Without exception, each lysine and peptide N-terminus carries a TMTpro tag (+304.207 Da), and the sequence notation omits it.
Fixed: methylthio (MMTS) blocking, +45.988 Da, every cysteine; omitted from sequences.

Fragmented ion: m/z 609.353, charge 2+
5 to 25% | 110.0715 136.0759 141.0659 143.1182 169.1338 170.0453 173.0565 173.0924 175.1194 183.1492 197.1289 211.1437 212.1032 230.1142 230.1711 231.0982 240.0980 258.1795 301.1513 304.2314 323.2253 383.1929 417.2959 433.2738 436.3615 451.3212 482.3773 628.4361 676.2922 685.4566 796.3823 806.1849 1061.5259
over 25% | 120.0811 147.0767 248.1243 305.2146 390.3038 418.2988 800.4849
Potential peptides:
* LPIGDVATQ, probability 99%
Modified residues: only the fixed ones
Elemental formula: C48[13C]7H93N11[15N]2O17
Theoretical neutral mass: 1216.6988 Da
Bond coverage: 6 of 8
From protein: T-complex protein 1 subunit eta (CCT7, Q99832)
Residues: 293-301
Taxon: Homo sapiens
Measured neutral mass: 1216.691 Da
Fragment annotation:
147.08 → y1
248.12 → y2
418.30 → b1
628.44 → b3
685.46 → b4
800.48 → b5
230.11 → y2-H2O
231.10 → y2-NH3
301.15 → y3-H2O
390.30 → a1
173.06 → internal-GD
173.09 → internal-AT
183.15 → internal-PI-CO
211.14 → internal-PI
383.19 → internal-PIGD
305.21 → tag ion

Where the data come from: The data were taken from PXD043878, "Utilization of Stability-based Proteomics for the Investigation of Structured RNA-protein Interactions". Sample organism: Homo sapiens. Sample details: strain: LNCaP; material: nuclear lysate. Digestion was done with trypsin. Instrument used: Orbitrap Exploris 480. Fragmentation used: HCD.